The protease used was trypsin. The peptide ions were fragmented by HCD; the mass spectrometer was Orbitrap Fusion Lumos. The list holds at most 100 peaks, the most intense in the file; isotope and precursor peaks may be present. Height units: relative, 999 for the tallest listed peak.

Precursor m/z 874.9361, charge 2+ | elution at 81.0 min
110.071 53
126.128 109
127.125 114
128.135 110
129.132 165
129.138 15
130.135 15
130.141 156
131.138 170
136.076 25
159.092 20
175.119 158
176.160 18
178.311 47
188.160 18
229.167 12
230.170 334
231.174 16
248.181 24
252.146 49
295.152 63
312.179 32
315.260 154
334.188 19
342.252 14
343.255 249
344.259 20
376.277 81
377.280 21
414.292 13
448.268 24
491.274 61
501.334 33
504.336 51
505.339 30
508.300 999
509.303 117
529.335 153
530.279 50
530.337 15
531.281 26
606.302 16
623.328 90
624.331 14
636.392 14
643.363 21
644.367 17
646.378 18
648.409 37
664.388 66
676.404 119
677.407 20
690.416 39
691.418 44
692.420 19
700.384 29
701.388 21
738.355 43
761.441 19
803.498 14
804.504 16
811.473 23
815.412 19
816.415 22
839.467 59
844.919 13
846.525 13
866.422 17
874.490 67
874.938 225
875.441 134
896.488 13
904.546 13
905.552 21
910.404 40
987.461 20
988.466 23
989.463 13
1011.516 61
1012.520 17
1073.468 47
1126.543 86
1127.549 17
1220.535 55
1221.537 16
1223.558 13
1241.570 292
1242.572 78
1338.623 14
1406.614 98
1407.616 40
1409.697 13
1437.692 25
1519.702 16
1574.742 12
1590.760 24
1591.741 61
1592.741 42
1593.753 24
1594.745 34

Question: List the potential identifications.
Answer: [TMT6plex]-IWFYGDDDPVHR - 99%

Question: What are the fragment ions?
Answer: [(175.119, "y1"), (312.179, "y2"), (508.300, "y4"), (623.328, "y5"), (738.355, "y6"), (910.404, "y8"), (1073.468, "y9"), (1220.535, "y10"), (1406.614, "y11"), (343.255, "b1"), (529.335, "b2"), (676.404, "b3"), (839.467, "b4"), (896.488, "b5"), (1011.516, "b6"), (1126.543, "b7"), (1241.570, "b8"), (1338.623, "b9"), (1437.692, "b10"), (1574.742, "b11"), (295.152, "y2-17"), (491.274, "y4-17"), (606.302, "y5-17"), (1223.558, "b8-18"), (315.260, "a1"), (648.409, "a3"), (811.473, "a4"), (1409.697, "a10"), (866.422, "p-17^2+"), (874.938, "p^2+"), (334.188, "int PVH"), (110.071, "imm. H"), (136.076, "imm. Y"), (159.092, "imm. W"), (230.170, "intact tag"), (126.128, "tag reporter"), (127.125, "tag reporter"), (128.135, "tag reporter"), (129.132, "tag reporter"), (129.138, "tag reporter"), (130.135, "tag reporter"), (130.141, "tag reporter"), (131.138, "tag reporter"), (231.174, "intact tag isotope"), (344.259, "b1 isotope"), (509.303, "y4 isotope"), (530.337, "b2 isotope"), (624.331, "y5 isotope"), (677.407, "b3 isotope"), (875.441, "p^2+ isotope"), (1012.520, "b6 isotope"), (1127.549, "b7 isotope"), (1221.537, "y10 isotope"), (1242.572, "b8 isotope"), (1407.616, "y11 isotope")]

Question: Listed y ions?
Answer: y1, y2, y4, y5, y6, y8, y9, y10 and y11.

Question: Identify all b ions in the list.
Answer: b1, b2, b3, b4, b5, b6, b7, b8, b9, b10 and b11.